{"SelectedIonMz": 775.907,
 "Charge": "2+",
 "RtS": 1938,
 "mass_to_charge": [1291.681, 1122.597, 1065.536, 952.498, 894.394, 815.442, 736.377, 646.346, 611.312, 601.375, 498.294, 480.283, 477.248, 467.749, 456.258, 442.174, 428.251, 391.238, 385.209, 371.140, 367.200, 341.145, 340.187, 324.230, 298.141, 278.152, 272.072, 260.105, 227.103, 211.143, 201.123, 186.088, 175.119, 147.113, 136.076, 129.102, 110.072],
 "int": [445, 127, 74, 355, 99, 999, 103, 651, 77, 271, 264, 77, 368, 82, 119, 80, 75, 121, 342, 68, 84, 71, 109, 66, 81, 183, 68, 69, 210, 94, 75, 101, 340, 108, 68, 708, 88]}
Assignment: MKPEIHPVYPPSR [90%]
Mods: none; Explained intensity: 54%; Cleavages seen: 5 of 12; Neutral mass: 1549.799 Da; Stretches of unproven order: M1-K2, P3-I5, P7-Y9, P10-S12
Explained peaks:
ion	m/z
y1	175.119
y4	456.258
y7	815.442
y8	952.498
y11	1291.681
y11 2+	646.346
b6	736.377
y8-H2O 2+	467.749
internal-PE	227.103
internal-PEI	340.187
internal-PEIH	477.248
H immonium	110.072
Y immonium	136.076

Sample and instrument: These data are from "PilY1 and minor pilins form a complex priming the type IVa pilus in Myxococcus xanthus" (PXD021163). Sample species: Myxococcus xanthus DK 1622. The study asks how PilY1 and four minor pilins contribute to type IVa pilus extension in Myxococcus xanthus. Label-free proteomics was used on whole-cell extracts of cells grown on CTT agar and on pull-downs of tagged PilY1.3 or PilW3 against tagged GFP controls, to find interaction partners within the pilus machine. The sample: strain: DK1622 derivative. Digestion of the proteins employed trypsin. Recorded on Q Exactive.